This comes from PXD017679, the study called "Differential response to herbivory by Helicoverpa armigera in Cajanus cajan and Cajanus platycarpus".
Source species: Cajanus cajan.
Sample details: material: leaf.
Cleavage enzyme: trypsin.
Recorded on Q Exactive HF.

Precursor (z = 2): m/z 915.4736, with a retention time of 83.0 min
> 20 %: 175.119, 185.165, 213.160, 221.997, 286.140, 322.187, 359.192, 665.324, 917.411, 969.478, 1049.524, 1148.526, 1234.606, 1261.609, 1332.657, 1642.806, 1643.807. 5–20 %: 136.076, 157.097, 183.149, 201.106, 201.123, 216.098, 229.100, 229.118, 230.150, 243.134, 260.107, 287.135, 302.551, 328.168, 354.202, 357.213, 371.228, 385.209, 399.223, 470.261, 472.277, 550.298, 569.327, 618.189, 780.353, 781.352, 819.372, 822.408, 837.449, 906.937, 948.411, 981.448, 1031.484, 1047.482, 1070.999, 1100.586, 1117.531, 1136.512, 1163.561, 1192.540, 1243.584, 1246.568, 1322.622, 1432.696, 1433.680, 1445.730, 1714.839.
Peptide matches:
#1 VGEVIAITVEDEEDIAK (99%)
Mods: none
Precursor mass error: +1.1 ppm
Share of listed intensity explained: 25%
Protein: Acetyltransferase component of pyruvate dehydrogenase complex (KK1_018225, A0A151T9E3)
Protein positions: 175-191
Protein's organism: Cajanus cajan
Measured neutral mass: 1828.933 Da
Ions assigned: 157.097 (b2) | 201.123 (y2-NH3) | 286.140 (b3) | 357.213 (a4) | 385.209 (b4) | 399.223 (GEVI internal) | 569.327 (b6) | 819.372 (y7) | 948.411 (y8) | 1047.482 (y9) | 1148.526 (y10) | 1243.584 (y11-H2O) | 1261.609 (y11) | 1332.657 (y12) | 1445.730 (y13)